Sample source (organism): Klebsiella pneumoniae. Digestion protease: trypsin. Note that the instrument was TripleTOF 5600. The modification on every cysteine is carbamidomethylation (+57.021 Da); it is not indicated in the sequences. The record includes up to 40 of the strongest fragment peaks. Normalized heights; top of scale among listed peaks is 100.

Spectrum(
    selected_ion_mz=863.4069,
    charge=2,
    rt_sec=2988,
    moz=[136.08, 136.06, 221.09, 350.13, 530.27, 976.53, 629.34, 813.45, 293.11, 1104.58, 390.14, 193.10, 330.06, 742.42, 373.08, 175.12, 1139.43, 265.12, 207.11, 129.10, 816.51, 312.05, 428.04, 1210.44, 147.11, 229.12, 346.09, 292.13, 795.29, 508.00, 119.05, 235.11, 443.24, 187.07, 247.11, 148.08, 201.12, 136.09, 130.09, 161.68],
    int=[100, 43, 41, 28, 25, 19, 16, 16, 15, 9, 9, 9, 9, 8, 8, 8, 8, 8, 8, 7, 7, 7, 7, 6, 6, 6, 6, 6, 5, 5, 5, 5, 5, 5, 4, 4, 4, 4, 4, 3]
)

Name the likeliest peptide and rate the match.
LDDDYQYALVSGPNR
P(correct): 99%

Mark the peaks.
{"y1+ +R": 175.12, "y4+ +GPN": 443.24, "y5+ +S": 530.27, "y6+ +V": 629.34, "y7+ +L": 742.42, "y8+ +A": 813.45, "y10+ +QY": 1104.58, "b2+ +LD": 229.12, "a2+": 201.12, "internal YA-CO": 207.11, "internal YA": 235.11, "internal YQ": 292.13, "internal DDD": 346.09, "Imm-Y": 136.08}